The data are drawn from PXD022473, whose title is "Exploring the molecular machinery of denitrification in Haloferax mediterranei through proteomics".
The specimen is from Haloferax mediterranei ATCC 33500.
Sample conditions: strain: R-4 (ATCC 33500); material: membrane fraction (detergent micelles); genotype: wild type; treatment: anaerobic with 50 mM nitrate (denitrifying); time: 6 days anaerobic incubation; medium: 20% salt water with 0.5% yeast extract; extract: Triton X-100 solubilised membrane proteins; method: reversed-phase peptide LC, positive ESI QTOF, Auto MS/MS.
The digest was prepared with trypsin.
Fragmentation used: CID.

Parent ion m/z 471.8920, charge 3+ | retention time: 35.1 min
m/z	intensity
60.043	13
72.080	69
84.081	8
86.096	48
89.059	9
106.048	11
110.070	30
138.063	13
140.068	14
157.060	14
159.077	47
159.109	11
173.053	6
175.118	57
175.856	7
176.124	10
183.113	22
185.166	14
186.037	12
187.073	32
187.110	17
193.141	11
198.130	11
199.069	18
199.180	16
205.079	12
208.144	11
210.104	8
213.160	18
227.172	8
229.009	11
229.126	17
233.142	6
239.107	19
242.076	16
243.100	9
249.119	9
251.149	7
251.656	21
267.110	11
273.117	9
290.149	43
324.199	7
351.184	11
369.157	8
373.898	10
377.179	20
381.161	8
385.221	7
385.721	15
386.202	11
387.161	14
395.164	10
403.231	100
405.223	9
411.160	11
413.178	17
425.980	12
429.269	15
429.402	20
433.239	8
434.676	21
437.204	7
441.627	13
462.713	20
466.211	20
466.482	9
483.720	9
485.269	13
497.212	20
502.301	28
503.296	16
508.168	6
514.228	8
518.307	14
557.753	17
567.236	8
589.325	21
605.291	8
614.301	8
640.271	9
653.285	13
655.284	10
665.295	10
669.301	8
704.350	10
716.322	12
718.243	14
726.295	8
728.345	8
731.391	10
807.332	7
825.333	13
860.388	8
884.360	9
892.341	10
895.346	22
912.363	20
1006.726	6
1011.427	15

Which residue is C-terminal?
Arginine (R)

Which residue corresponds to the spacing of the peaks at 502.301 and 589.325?
The gap equals 87.024 and corresponds to serine (S), which has a residue mass of 87.032.

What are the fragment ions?
immonium S	60.043
immonium V	72.080
immonium L/I	86.096
immonium H	110.070
a2	159.077
internal-GN[Deamidated]	173.053
y1	175.118
internal-VL-CO	185.166
b2	187.073
b4-H2O^2	210.104
internal-VL	213.160
internal-LH	251.149
y4^2	251.656
internal-HE	267.110
y2-NH3	273.117
y2	290.149
y3-H2O	385.221
y3-NH3	386.202
y3	403.231
internal-HESG	411.160
b8^2	413.178
b4	437.204
precursor-NH3^3	466.211
y4-NH3	485.269
b10-H2O^2	497.212
y4	502.301
y10^2	557.753
y5	589.325
y11-H2O^2	605.291
y11^2	614.301
b6	653.285
y6	704.350
b8-H2O	807.332
b8	825.333
b9-NH3	895.346
b9	912.363
b10	1011.427

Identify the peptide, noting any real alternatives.
DALHESGN[Deamidated]SVLDR, confident, 98%

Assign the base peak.
The ion y3 gives the peak at m/z 403.231; it corresponds to the last 3 residues (LDR), charge 1+.